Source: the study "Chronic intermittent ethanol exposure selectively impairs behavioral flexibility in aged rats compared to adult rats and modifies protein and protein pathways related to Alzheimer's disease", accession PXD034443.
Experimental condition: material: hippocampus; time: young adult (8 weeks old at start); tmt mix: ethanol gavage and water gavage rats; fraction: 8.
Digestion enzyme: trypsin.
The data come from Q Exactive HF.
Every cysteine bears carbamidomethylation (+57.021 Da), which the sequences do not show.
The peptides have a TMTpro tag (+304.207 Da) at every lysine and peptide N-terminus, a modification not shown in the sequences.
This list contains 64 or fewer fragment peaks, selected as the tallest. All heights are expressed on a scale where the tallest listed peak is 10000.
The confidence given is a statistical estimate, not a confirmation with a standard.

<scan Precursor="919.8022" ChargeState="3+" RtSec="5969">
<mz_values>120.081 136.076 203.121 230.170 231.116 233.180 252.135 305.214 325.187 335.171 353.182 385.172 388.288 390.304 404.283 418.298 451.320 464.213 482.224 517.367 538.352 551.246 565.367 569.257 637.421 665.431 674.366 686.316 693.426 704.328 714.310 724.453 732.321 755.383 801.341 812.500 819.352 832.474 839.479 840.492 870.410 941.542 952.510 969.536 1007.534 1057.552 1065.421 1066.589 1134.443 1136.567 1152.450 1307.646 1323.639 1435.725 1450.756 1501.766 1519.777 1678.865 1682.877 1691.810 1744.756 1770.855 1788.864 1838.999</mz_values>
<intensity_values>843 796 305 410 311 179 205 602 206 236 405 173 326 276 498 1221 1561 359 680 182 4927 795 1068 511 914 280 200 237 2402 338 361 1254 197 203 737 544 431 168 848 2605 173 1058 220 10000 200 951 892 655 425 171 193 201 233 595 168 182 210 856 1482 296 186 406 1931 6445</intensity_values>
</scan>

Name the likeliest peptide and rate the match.
LFQFEPPGTESYSMDSVSK, almost certain

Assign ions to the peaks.
- immonium F, 120.081
- immonium Y, 136.076
- int PPG, 252.135
- whole tag, 305.214
- int PPGT, 353.182
- int PGTE, 385.172
- a1, 390.304
- b1, 418.298
- y1, 451.320
- int PPGTE, 482.224
- y2, 538.352
- b2, 565.367
- int PPGTES, 569.257
- y3, 637.421
- a3, 665.431
- b3, 693.426
- y4, 724.453
- a4, 812.500
- y5, 839.479
- b4, 840.492
- a5, 941.542
- b5-NH3, 952.510
- b5, 969.536
- y7, 1057.552
- b6, 1066.589
- y9, 1307.646
- b10, 1450.756
- b11-H2O, 1519.777
- y13, 1691.810
- b13-NH3, 1770.855
- y14, 1788.864

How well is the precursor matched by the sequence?
Calculated m/z: 919.8028; error: -0.6 ppm.

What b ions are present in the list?
b1, b2, b3, b4, b5, b6 and b10.